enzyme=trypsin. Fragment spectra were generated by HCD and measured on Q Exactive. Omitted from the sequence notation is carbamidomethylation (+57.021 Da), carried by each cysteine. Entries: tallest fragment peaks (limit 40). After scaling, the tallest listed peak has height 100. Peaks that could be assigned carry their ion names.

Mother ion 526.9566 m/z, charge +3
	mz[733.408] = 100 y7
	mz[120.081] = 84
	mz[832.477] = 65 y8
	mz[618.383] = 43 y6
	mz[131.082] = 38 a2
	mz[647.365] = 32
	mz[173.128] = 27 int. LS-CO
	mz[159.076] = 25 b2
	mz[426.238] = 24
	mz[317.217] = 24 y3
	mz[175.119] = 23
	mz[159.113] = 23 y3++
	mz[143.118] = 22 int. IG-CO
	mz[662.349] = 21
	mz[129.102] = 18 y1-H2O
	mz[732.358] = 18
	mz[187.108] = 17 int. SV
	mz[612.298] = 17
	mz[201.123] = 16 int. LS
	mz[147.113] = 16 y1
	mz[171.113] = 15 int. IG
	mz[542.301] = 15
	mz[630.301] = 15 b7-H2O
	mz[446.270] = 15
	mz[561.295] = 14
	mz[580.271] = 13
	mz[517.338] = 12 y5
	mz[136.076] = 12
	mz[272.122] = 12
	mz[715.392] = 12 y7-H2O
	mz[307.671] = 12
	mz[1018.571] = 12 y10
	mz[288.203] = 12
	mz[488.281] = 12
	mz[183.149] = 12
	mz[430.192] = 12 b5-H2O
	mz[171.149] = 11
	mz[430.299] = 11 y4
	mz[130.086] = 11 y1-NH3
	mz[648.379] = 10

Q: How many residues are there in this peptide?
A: 16 residues.

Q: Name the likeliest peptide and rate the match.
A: SASTTLSVVDTSIGIK
Reliability: secure